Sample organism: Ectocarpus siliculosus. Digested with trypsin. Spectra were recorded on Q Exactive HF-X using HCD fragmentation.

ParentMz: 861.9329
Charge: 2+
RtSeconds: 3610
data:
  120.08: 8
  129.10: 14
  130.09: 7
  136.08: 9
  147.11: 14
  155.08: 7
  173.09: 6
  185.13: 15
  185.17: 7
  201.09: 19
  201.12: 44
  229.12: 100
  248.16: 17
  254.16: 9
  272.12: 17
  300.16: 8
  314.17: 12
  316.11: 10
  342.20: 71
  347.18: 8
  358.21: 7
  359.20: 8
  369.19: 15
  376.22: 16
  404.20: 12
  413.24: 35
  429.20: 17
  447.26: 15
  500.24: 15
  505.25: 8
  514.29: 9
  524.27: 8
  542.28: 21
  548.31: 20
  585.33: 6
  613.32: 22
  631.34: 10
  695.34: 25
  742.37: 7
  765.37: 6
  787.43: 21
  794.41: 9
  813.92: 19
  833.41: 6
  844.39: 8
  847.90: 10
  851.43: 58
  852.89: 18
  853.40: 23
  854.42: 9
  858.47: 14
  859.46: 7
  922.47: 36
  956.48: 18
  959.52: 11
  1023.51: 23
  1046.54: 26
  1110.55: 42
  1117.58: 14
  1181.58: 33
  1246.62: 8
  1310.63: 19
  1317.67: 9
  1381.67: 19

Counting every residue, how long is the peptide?
It contains 17 residues.

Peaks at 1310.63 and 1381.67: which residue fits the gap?
The interval measures 71.04 and matches alanine (A), residue mass 71.04.

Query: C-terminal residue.
It is lysine (K).

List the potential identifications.
DLIAEASTAGVM[+15.9949]TAQTK
Match confidence: very high
Close rivals: none in contention

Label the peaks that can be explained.
129.10: y1-H2O
130.09: y1-NH3
147.11: y1
155.08: internal TA-H2O
173.09: internal TA
185.13: internal IA
201.09: internal AE
201.12: a2
229.12: b2
248.16: y2
272.12: internal AEA
314.17: internal IAE
342.20: b3
359.20: y3-NH3
376.22: y3
413.24: b4
447.26: y4
514.29: a5
524.27: b5-H2O
542.28: b5
548.31: y5
613.32: b6
631.34: y6-CH4SO
695.34: y6
787.43: y8-CH4SO
794.41: y7
833.41: y8-H2O
851.43: y8
854.42: b9-H2O
858.47: y9-CH4SO
922.47: y9
959.52: y10-CH4SO
1023.51: y10
1110.55: y11
1117.58: y12-CH4SO
1181.58: y12
1246.62: y13-CH4SO
1310.63: y13
1317.67: y14-CH4SO
1381.67: y14

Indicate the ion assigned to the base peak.
Ion b2 is the peak at m/z 229.12: the first 2 residues (DL), charge 1+.

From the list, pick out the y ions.
y1, y2, y3, y4, y5, y6, y7, y8, y9, y10, y11, y12, y13 and y14.

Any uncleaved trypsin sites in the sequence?
None.

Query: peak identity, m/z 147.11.
The peak at m/z 147.11 is assigned to y1, which represents the last residue (K), charge 1+.